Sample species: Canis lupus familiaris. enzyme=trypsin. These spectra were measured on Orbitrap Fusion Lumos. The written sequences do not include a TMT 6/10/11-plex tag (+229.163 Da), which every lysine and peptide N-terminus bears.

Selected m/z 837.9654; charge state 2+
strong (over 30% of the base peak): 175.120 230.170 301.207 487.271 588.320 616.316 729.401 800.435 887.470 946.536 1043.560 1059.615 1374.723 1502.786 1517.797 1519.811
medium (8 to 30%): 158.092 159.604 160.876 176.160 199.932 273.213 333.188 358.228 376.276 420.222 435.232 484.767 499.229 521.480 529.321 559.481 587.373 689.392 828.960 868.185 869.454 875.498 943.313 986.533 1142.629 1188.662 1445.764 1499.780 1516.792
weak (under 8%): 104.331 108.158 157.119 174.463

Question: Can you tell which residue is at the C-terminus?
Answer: Arginine, i.e. R.

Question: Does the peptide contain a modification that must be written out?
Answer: No reportable modification.

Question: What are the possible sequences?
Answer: AGEEIASVGVLSSAR
Match confidence: 0.99
Not ruled out: none in contention

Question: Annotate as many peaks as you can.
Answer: 230.170 [intact tag]; 616.316 [b4]; 1043.560 [b9]; 1374.723 [y14]; 175.120 [y1]; 887.470 [b7]; 1059.615 [y11]; 946.536 [y10]; 487.271 [b3]; 729.401 [b5]; 800.435 [b6]; 588.320 [a4]; 301.207 [b1]; 1188.662 [y12]; 875.498 [y9]; 828.960 [p-H2O²⁺]; 1142.629 [b10]; 689.392 [y7]; 986.533 [b8]; 273.213 [a1]; 869.454 [b7-H2O]; 333.188 [y3]; 358.228 [b2]; 420.222 [y4]; 158.092 [y1-NH3]

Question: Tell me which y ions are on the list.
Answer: y1, y3, y4, y7, y9, y10, y11, y12 and y14.

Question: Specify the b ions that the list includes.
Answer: b1, b2, b3, b4, b5, b6, b7, b8, b9 and b10.

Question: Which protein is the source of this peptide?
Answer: ATPase PAAT (A0A8C0P313), residues 83 to 97 (shared; other genes: 3).